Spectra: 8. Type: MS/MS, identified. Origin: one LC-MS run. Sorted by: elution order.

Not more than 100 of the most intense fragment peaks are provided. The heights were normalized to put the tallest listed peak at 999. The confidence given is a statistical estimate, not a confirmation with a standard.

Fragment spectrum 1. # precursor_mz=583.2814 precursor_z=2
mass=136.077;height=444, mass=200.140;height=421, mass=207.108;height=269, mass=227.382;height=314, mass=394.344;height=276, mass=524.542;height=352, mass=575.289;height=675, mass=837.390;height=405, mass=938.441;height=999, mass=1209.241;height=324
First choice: QVTFDSANQR (90%)
Chemical formula: C48H76N16O18
Bond coverage: 3 of 9
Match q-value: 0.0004
Peak labels: 575.29 (y5+), 837.39 (y7+), 938.44 (y8+), 200.14 (a2+)

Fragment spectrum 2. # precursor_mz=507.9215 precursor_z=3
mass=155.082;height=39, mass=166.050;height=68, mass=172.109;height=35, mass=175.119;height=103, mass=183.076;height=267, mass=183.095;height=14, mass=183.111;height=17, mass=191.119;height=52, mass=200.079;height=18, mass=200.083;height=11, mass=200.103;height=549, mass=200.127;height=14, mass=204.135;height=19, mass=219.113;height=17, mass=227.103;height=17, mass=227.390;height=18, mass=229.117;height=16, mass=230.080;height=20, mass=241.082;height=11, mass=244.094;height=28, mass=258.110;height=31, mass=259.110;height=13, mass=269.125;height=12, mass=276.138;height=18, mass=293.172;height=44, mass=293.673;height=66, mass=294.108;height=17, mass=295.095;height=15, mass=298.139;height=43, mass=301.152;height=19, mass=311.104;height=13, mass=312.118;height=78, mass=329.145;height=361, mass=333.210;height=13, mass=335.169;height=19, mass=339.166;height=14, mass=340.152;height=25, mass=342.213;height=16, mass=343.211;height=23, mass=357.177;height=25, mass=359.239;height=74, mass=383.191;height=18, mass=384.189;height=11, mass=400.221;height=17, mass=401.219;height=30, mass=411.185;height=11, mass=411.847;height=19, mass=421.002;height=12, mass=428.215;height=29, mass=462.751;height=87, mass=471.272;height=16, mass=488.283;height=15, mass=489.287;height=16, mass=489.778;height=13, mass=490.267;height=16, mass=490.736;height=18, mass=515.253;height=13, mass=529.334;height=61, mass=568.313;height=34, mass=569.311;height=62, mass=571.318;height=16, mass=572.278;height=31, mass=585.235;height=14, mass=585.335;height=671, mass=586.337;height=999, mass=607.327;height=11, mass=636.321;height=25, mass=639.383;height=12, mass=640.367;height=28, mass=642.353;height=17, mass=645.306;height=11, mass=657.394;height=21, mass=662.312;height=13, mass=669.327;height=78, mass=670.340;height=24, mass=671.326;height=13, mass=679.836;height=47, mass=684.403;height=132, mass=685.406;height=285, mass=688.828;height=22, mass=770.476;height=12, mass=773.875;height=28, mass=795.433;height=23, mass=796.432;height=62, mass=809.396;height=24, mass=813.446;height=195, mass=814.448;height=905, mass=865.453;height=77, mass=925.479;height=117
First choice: AFYM[+15.9949]KPVPGNPER (90%)
Chemical formula: C69H104N18O19S
Bond coverage: 6 of 12
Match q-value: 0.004
Peak labels: 175.12 (y1+), 515.25 (y4+), 572.28 (y5+), 669.33 (y6+), 335.17 (y6++), 865.45 (y8+), 219.11 (b2+), 384.19 (y3-NH3+), 191.12 (a2+)

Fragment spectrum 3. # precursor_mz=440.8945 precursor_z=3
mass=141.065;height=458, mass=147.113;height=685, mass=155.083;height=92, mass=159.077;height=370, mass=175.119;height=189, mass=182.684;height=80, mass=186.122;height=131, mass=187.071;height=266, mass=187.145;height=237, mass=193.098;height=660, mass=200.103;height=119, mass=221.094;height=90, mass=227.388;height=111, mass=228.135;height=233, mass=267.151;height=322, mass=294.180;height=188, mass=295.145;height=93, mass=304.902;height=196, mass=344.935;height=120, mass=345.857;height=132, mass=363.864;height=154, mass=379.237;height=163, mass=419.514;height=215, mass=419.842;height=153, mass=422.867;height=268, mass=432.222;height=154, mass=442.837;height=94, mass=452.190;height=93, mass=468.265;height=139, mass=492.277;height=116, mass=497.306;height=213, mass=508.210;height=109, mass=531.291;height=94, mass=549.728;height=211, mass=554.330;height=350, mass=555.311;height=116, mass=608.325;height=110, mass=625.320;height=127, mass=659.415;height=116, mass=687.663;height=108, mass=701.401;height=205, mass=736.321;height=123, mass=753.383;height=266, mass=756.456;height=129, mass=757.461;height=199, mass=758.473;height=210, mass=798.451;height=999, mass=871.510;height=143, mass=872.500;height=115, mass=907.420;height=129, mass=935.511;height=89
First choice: ADAQHPFGPGPVK (99%)
Chemical formula: C60H89N17O17
Bond coverage: 8 of 12
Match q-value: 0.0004
Peak labels: 147.11 (y1+), 497.31 (y5+), 554.33 (y6+), 701.40 (y7+), 798.45 (y8+), 935.51 (y9+), 625.32 (y12++), 187.07 (b2+), 159.08 (a2+), 452.19 (internal-DAQH)

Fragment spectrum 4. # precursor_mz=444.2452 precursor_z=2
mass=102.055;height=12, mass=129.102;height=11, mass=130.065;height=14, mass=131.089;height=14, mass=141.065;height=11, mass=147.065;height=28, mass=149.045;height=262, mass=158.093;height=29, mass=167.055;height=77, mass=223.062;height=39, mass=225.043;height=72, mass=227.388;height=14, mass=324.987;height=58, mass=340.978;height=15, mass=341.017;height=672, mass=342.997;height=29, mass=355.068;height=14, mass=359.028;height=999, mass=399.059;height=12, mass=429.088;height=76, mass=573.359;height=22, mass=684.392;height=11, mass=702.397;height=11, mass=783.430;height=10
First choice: NAEALEIK (90%)
Chemical formula: C38H66N10O14
Bond coverage: 2 of 7
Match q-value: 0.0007
Peak labels: 573.36 (y5+), 702.40 (y6+), 129.10 (y1-H2O+), 684.39 (y6-H2O+), 158.09 (a2+), 102.06 (Imm-E)

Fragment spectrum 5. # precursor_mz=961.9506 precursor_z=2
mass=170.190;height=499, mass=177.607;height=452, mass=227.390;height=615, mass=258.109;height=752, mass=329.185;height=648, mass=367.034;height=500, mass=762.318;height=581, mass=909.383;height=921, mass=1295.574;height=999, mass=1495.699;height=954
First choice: AEGVATVDSALFENDQEK (90%)
Chemical formula: C81H127N21O33
Bond coverage: 5 of 17
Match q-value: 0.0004
Peak labels: 762.32 (y6+), 909.38 (y7+), 1295.57 (y11+), 1495.70 (y13+), 258.11 (b3+)

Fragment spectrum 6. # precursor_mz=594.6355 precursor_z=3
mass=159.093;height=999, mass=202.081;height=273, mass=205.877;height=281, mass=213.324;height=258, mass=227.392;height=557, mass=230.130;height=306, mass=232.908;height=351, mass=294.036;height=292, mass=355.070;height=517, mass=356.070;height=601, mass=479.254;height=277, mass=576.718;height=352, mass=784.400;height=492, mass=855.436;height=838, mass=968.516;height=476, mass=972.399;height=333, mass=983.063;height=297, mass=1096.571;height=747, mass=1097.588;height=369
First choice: GAAWNSVQIAETLHER (90%)
Chemical formula: C77H120N24O25
Bond coverage: 4 of 15
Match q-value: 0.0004
Peak labels: 784.40 (y6+), 855.44 (y7+), 968.52 (y8+), 1096.57 (y9+), 202.08 (internal-NS), 159.09 (Imm-W)

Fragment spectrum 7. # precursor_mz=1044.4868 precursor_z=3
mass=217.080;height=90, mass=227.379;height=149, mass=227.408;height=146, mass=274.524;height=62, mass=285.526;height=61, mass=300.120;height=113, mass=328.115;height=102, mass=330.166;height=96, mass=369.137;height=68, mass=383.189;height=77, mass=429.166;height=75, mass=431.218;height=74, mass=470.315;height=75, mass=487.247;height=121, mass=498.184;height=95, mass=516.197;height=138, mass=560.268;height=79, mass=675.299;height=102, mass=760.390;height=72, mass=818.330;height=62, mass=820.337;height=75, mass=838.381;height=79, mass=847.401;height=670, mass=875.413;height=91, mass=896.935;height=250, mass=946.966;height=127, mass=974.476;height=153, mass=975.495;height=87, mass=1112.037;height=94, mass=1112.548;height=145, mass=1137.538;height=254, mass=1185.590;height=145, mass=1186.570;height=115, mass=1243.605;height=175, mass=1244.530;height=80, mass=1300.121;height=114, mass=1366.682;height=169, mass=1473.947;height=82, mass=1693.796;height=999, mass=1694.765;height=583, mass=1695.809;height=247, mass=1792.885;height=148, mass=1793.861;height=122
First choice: STESELDFTTEVVPDDTKYVDEEVVER (90%)
Chemical formula: C134H207N31O55
Bond coverage: 9 of 26
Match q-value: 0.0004
Peak labels: 760.39 (y6+), 875.41 (y7+), 974.48 (y8+), 1137.54 (y9+), 1366.68 (y11+), 1693.80 (y14+), 847.40 (y14++), 1792.89 (y15+), 896.94 (y15++), 1112.04 (y19++), 1185.59 (y20++), 560.27 (y9-H2O++), 838.38 (y14-H2O++), 300.12 (b3-H2O+), 516.20 (b5-H2O+), 217.08 (internal-ES), 328.12 (internal-PDD), 330.17 (internal-SEL), 431.22 (internal-TTEV), 1112.55 (y19++ 13C)

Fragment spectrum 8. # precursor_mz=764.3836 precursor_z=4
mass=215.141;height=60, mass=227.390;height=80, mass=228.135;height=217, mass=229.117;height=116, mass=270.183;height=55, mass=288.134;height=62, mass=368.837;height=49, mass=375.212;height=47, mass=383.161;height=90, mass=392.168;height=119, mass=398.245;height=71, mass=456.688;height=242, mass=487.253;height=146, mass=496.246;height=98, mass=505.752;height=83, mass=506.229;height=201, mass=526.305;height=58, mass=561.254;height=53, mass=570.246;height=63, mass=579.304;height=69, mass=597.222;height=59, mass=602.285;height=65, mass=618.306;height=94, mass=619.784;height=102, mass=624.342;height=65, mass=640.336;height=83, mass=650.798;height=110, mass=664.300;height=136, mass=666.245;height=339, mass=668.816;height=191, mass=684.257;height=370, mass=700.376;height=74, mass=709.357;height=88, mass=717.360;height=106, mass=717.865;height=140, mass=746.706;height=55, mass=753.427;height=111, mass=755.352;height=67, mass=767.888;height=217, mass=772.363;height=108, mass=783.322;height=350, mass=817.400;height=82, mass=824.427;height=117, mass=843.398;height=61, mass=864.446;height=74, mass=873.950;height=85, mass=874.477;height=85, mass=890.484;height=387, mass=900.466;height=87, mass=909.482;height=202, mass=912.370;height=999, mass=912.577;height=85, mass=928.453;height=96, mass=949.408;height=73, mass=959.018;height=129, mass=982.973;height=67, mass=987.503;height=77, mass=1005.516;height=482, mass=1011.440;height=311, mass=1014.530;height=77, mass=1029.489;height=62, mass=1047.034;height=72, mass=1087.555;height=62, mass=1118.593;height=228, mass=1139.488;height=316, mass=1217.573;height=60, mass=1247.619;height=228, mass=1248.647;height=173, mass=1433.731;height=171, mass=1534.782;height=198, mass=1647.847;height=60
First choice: HEGDTGSVEVQVAVLTWEINHLNEHIK (90%)
Chemical formula: C134H208N38O44
Bond coverage: 11 of 26
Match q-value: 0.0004
Peak labels: 526.31 (y4+), 640.34 (y5+), 753.43 (y6+), 890.48 (y7+), 597.22 (b6+), 684.26 (b7+), 783.32 (b8+), 392.17 (b8++), 912.37 (b9+), 456.69 (b9++), 1011.44 (b10+), 506.23 (b10++), 1139.49 (b11+), 570.25 (b11++), 619.78 (b12++), 987.50 (y8-NH3+), 900.47 (y15-NH3++), 666.25 (b7-H2O+), 383.16 (b8-H2O++), 561.25 (b11-H2O++), 228.14 (internal-VQ), 229.12 (internal-VE), 270.18 (internal-VAV), 288.13 (internal-TW)

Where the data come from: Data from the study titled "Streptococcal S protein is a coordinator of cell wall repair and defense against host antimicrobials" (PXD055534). Biological source: Streptococcus pneumoniae D39. Sample details: strain: D39; material: cell lysate; medium: C+Y medium; time: exponential phase (OD600 0.2); extract: GFP-Trap pull-down. Proteins were digested with trypsin. Measured on Orbitrap Exploris 480.